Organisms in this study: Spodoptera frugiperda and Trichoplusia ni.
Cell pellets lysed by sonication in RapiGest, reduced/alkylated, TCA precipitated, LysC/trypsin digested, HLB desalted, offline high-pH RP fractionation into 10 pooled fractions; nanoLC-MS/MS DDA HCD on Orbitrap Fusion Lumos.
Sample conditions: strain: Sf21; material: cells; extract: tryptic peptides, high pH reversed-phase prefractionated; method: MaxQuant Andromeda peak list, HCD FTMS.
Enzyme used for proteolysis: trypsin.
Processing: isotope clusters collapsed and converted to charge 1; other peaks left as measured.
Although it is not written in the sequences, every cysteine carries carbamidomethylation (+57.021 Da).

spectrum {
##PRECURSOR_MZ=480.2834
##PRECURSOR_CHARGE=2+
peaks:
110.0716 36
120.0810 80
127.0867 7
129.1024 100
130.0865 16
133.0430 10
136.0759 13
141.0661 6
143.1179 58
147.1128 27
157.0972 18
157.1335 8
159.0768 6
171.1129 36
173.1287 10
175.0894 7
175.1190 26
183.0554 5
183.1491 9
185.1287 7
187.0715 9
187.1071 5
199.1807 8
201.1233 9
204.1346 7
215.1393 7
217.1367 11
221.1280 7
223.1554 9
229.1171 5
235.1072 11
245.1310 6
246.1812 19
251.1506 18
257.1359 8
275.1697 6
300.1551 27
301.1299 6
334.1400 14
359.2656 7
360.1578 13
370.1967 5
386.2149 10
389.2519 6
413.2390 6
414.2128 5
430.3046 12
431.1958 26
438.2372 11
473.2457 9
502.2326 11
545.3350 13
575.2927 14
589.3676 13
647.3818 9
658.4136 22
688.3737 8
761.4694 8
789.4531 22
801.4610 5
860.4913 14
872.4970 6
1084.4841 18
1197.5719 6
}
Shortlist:
1. VAMLDAIVK, probability 0.99
PTMs: none; Elemental formula: C43H78N10O12S; Monoisotopic mass: 958.5521 Da; Error: +0.1 ppm; Share of listed intensity explained: 44%; Neutral mass: 958.552 Da; Order not shown by the fragments: none
Fragment assignments:
147.1128	y1+
246.1812	y2+
359.2656	y3+
430.3046	y4+
545.3350	y5+
658.4136	y6+
789.4531	y7+
860.4913	y8+
171.1129	b2+
129.1024	y1-H2O+
130.0865	y1-NH3+
143.1179	a2+
300.1551	int LDA
360.1578	int MLD
413.2390	int LDAI
431.1958	int AMLD